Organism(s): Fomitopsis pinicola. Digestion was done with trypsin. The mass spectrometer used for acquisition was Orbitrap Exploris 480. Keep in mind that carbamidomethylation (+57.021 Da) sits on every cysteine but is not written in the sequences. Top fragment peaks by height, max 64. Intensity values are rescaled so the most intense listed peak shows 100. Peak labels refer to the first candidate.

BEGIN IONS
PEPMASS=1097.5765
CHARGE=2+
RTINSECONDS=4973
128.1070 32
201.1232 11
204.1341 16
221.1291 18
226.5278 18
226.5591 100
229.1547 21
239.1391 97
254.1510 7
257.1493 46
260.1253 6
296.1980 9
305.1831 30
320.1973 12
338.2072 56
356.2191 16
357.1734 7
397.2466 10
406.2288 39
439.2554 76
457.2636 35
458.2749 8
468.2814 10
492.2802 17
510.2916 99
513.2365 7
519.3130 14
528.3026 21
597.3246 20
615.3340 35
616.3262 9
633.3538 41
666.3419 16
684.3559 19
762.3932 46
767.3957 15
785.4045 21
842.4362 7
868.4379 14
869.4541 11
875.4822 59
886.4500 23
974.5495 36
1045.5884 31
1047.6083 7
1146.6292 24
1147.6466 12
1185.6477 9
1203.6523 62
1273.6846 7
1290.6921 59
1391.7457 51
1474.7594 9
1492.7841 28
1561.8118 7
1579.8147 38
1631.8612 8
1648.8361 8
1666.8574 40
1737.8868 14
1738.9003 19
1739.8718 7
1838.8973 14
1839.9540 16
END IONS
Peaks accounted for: 201.12: b2, 762.39: b7, 868.44: b16 2+, 869.45: y16 2+, 875.48: b8, 1648.84: y15-H2O, 1666.86: y15, 1737.89: y16, 1738.90: y16 M+1
Hits:
#1 SLQKAM(+15.99)SLM(+15.99)SVDEVIAQAKL	probable
Formula: C93H164N24O32S2
Theoretical neutral mass: 2193.1385 Da
Share of listed intensity explained: 13%
Backbone bonds with an ion: 6 of 19
Source protein: 2-nitropropane dioxygenase (DAEQUDRAFT_727231, A0A165Q5Q9)
Location: 339-358